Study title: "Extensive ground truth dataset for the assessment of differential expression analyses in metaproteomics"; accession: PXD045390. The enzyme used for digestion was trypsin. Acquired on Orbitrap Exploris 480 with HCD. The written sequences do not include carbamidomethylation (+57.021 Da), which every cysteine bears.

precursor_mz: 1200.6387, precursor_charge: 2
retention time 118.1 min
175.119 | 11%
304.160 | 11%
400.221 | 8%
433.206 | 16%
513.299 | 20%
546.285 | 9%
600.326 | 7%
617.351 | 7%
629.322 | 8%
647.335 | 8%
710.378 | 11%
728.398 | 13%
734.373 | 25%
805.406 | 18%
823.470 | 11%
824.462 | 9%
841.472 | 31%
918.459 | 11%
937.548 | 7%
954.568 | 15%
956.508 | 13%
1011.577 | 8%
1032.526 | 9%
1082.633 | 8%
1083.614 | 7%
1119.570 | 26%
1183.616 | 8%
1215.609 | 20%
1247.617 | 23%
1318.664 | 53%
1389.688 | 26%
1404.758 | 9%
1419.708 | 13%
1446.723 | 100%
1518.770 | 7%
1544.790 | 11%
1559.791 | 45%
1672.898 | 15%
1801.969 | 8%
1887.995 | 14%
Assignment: VLTQASQLLGAAQSNLASTLEER
Confidence: firm
Mods: none
Elemental formula: C101H174N30O37
Theoretical neutral mass: 2399.2656 Da
Matched intensity: 83%
Measured neutral mass: 2399.263 Da
Fragment assignments:
175.119 | 11% (y1)
304.160 | 11% (y2)
400.221 | 8% (ASQL internal)
433.206 | 16% (y3)
513.299 | 20% (b5)
546.285 | 9% (y4)
600.326 | 7% (b6)
617.351 | 7% (n/a)
629.322 | 8% (y5-H2O)
647.335 | 8% (y5)
710.378 | 11% (b7-H2O)
728.398 | 13% (b7)
734.373 | 25% (y6)
805.406 | 18% (y7)
823.470 | 11% (b8-H2O)
824.462 | 9% (b8-NH3)
841.472 | 31% (b8)
918.459 | 11% (n/a)
937.548 | 7% (b9-NH3)
954.568 | 15% (b9)
956.508 | 13% (n/a)
1011.577 | 8% (b10)
1032.526 | 9% (y9)
1082.633 | 8% (b11)
1083.614 | 7% (n/a)
1119.570 | 26% (y10)
1183.616 | 8% (n/a)
1215.609 | 20% (n/a)
1247.617 | 23% (y11)
1318.664 | 53% (y12)
1389.688 | 26% (y13)
1404.758 | 9% (n/a)
1419.708 | 13% (n/a)
1446.723 | 100% (y14)
1518.770 | 7% (n/a)
1544.790 | 11% (n/a)
1559.791 | 45% (y15)
1672.898 | 15% (y16)
1801.969 | 8% (n/a)
1887.995 | 14% (y18)